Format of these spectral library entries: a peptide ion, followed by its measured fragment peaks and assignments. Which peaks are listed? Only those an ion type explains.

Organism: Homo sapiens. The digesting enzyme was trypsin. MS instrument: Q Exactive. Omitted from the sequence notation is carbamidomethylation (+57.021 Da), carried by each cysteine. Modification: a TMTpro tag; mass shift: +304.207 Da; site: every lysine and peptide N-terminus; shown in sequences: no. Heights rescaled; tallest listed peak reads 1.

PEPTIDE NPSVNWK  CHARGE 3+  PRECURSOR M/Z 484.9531
305.215 / 0.10 intact tag
419.257 / 0.89 b1
451.319 / 1.00 y1
585.330 / 0.45 b3-H2O
603.341 / 0.46 b3
637.397 / 0.46 y2
702.410 / 0.22 b4
734.413 / 0.20 y3-NH3
751.440 / 0.46 y3
816.453 / 0.31 b5
Chance of being right: 0.99

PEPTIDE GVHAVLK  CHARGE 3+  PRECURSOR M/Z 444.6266
305.214 / 0.15 intact tag
362.235 / 0.10 b1
433.313 / 0.11 a2
451.320 / 0.72 y1
461.304 / 1.00 b2
564.403 / 0.96 y2
663.471 / 0.38 y3
734.510 / 0.17 y4
Chance of being right: 0.98

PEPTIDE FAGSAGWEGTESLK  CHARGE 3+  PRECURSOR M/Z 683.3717
305.215 / 0.06 intact tag
373.150 / 0.03 internal GWE
451.318 / 0.98 y1
523.321 / 0.07 b2
564.403 / 0.35 y2
580.342 / 0.04 b3
651.436 / 0.59 y3
667.372 / 0.13 b4
720.399 / 0.06 b5-H2O
738.410 / 0.26 b5
780.477 / 0.19 y4
795.432 / 1.00 b6
920.533 / 0.09 y6-H2O
938.548 / 0.19 y6
953.513 / 0.12 a7
981.509 / 0.46 b7
1110.552 / 0.32 b8
1167.580 / 0.10 b9
Chance of being right: 0.99